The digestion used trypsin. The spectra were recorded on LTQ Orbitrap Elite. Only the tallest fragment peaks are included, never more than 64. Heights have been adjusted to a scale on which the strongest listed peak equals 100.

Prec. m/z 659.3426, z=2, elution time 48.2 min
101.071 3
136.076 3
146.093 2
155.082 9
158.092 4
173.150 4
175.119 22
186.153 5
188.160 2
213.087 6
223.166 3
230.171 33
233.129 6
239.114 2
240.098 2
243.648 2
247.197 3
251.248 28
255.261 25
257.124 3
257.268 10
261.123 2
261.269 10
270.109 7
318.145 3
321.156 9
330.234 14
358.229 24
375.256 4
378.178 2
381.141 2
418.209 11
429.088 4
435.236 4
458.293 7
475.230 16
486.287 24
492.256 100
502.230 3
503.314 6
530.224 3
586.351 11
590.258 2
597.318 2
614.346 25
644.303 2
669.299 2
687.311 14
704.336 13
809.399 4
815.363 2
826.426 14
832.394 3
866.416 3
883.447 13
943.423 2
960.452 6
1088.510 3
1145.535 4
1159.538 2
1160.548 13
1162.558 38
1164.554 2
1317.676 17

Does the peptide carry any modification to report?
Yes. To be listed: a TMT 6/10/11-plex tag on the N-terminus.

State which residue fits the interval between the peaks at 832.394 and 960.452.
They sit 128.058 apart, and that matches glutamine (Q) (residue mass 128.059).

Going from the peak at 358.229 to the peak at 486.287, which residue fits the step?
With a residue mass of 128.059, glutamine (Q) matches the gap of 128.058.

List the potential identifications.
(tmt)-QQQPDGPYR
Estimated probability: 0.99
Alternative assignments: none in contention

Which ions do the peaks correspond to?
175.12 = y1 | 435.24 = y3 | 492.26 = y4 | 704.34 = y6 | 832.39 = y7 | 960.45 = y8 | 358.23 = b1 | 486.29 = b2 | 614.35 = b3 | 826.43 = b5 | 883.45 = b6 | 158.09 = y1-17 | 321.16 = y2-17 | 418.21 = y3-17 | 475.23 = y4-17 | 590.26 = y5-17 | 687.31 = y6-17 | 815.36 = y7-17 | 943.42 = y8-17 | 597.32 = b3-17 | 809.40 = b5-17 | 866.42 = b6-17 | 330.23 = a1 | 458.29 = a2 | 586.35 = a3 | 1317.68 = parent | 155.08 = int GP | 213.09 = int PD | 233.13 = int PY-28 | 257.12 = int QQ | 261.12 = int PY | 270.11 = int PDG | 318.15 = int GPY | 530.22 = int PDGPY | 101.07 = imm Q | 136.08 = imm Y | 230.17 = whole tag

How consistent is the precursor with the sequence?
Calculated m/z: 659.3411; error: +2.3 ppm.

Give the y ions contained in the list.
y1, y3, y4, y6, y7 and y8.